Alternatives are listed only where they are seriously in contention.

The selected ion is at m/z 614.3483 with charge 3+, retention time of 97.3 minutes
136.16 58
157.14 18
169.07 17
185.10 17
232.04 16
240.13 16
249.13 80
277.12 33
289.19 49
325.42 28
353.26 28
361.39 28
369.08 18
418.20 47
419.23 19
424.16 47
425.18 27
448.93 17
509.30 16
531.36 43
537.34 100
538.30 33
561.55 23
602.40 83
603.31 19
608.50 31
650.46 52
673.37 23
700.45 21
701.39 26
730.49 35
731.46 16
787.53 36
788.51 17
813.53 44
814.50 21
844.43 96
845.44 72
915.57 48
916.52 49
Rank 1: LYPAALALIAGGGAALEGGR
Reliability: confident
Modified residues: none
Elemental formula: C83H137N23O24
Calculated mass: 1840.0207 Da
Matched intensity: 57%
Protein: Phosphoribosylglycinamide formyltransferase (purN, B7KZF0)
Protein positions: 183-202
Fragment ions: 232.04 = y2, 289.19 = y3, 418.20 = y4, 531.36 = y5, 602.40 = y6, 673.37 = y7, 730.49 = y8, 787.53 = y9, 844.43 = y10, 915.57 = y11, 277.12 = b2, 700.45 = b7, 813.53 = b8, 157.14 = y1-H2O, 249.13 = a2, 608.50 = precursor-H2O+++, 136.16 = Imm-Y, 603.31 = y6 isotope, 731.46 = y8 isotope, 788.51 = y9 isotope, 814.50 = b8 isotope

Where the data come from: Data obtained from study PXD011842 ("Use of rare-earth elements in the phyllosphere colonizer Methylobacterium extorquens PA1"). Material from Methylorubrum extorquens PA1 was analysed. For digestion, trypsin was used. The peptide ions were fragmented by HCD; the mass spectrometer was Orbitrap Fusion. MS2 resolution: low (0.5 m/z tolerance).